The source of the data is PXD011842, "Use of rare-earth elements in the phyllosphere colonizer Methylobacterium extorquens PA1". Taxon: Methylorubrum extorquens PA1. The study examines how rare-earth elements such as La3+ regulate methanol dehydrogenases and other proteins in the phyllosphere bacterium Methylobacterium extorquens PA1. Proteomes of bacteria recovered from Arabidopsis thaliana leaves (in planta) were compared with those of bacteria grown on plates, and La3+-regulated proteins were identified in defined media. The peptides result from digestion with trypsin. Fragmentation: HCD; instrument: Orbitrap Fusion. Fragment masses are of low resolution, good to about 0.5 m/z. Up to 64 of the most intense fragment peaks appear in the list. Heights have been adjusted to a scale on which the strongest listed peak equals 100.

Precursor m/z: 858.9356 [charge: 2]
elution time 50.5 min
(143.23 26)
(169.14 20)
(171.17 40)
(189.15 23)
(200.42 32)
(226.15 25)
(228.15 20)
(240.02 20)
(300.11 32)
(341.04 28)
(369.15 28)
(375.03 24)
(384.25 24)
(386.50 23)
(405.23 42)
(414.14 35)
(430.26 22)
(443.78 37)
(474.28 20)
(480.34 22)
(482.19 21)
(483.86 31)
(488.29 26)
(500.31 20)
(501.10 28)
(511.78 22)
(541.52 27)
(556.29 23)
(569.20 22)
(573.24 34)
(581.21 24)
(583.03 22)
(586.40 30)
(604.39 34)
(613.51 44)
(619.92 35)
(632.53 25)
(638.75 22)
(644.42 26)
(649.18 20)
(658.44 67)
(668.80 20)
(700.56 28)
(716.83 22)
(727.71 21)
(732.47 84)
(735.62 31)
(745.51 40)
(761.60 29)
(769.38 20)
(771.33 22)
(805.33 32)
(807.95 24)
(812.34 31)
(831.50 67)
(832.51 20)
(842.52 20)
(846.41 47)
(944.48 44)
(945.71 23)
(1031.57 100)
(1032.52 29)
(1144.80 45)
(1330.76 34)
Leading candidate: AVSEGEISLVQAQEEK 99%
Elemental formula: C72H121N19O29
Theoretical neutral mass: 1715.8578 Da
Precursor error: -0.6 ppm
Explained intensity: 33%
Cleavages seen: 9 of 15
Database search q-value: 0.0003
Protein match: AraC family transcriptional regulator (BK022_15910, A0A1S1NYU2)
Protein positions: 87-102
Organism: Methylorubrum extorquens
Stretches of unproven order: A1-V2, S3-E4, G5-E6, A12-Q13, E14-K16
Interpreted peaks: a2 143.23, b2 171.17, b4-H2O 369.15, y3 405.23, b6-NH3 556.29, b6 573.24, y5 604.39, y6 732.47, y7 831.50, y7 13C 832.51, y8 944.48, y9 1031.57, y9 13C 1032.52, y10 1144.80, y12 1330.76